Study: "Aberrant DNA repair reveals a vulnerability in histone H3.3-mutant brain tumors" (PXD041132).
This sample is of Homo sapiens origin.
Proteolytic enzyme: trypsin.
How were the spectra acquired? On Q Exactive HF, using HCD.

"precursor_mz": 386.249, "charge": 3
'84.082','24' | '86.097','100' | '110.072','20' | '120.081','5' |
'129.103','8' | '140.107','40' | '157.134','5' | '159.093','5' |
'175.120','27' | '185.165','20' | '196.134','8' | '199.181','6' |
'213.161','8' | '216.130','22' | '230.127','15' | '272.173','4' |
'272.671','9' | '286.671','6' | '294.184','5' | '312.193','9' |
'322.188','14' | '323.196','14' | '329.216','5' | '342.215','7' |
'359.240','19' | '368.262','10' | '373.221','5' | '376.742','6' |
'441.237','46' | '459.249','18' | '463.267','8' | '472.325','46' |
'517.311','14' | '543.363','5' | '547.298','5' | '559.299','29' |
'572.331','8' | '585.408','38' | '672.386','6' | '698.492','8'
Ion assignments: 86.097 = immonium L/I, 110.072 = immonium H, 175.120 = y1, 230.127 = b3++, 286.671 = b4++, 322.188 = b2, 342.215 = y2-NH3, 359.240 = y2, 441.237 = b3-H2O, 459.249 = b3, 472.325 = y3, 572.331 = b4, 585.408 = y4, 698.492 = y5
Suggested sequence: HK[Propionyl]HLLIK[Propionyl]R
Match confidence: 85%
Also possible: other, 15%
PTMs: propionylation on K2 and propionylation on K7
Chemical formula: C54H93N17O11
Backbone bonds with an ion: 6 of 7
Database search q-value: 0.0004
Source protein: Dynactin subunit 4 (DCTN4, Q9UJW0)
Position in protein: 266-273
Observed mass: 1155.725 Da